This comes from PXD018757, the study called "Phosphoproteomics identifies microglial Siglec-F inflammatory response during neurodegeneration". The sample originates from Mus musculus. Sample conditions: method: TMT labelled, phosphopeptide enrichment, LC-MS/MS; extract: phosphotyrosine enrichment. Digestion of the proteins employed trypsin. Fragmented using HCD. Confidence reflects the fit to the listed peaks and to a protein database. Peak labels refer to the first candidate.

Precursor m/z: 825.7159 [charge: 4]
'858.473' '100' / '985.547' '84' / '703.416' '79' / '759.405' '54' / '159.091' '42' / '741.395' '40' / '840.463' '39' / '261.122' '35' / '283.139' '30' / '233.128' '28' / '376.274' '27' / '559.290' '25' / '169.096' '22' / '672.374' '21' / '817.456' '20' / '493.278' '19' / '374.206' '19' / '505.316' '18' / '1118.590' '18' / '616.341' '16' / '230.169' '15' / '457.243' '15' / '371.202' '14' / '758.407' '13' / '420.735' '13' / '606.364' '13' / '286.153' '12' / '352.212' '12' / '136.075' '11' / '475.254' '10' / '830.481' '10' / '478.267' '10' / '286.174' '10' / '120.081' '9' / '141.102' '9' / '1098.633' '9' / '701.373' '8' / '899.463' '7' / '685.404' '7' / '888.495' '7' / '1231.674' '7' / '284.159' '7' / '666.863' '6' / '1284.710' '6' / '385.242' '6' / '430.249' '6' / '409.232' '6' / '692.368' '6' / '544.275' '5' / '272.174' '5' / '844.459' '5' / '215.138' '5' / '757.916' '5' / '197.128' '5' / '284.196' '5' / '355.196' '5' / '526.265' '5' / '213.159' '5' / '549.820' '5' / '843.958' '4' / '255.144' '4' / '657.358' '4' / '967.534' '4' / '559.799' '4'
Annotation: 376.274 = y1 +K[+229.1629], 505.316 = y2 +E, 606.364 = y3 +T, 703.416 = y4 +P, 352.212 = y4^2, 817.456 = y5 +N, 409.232 = y5^2, 888.495 = y6 +A, 985.547 = y7 +P, 493.278 = y7^2, 1098.633 = y8 +L, 549.820 = y8^2, 1284.710 = y9 +W, 430.249 = b2 +[+229.1629]-EA, 559.290 = b3 +E, 672.374 = b4 +I, 759.405 = b5 +S, 858.473 = b6 +V, 1118.590 = b8 +PY, 1231.674 = b9 +L, 685.404 = y4-H2O, 967.534 = y7-H2O, 741.395 = b5-H2O, 840.463 = b6-H2O, 830.481 = a6, 141.102 = int. PA-CO, 169.096 = int. PA, 197.128 = int. VP, 213.159 = int. LV, 215.138 = int. LT, 233.128 = int. PY-CO, 261.122 = int. PY, 283.139 = int. PAN, 284.159 = int. SVP, 284.196 = int. ALV, 286.153 = int. VW, 286.174 = int. ITA, 374.206 = int. PYL, 385.242 = int. TALV, 475.254 = int. PYLT, 136.075 = imm(Y), 159.091 = imm(W), 230.169 = whole tag
Likeliest peptide: [+229.1629]-EAEISVPYLTSITALVVWLPANPTEK[+229.1629]
Confidence: near certain
Mods: a TMT 6/10/11-plex tag on the N-terminus and a TMT 6/10/11-plex tag on K26
Formula: C148[13C]8H249N31[15N]2O44
Monoisotopic mass: 3298.8470 Da
Bonds covered: 16 of 25
Protein's organism: Mus musculus
Precursor neutral mass: 3298.834 Da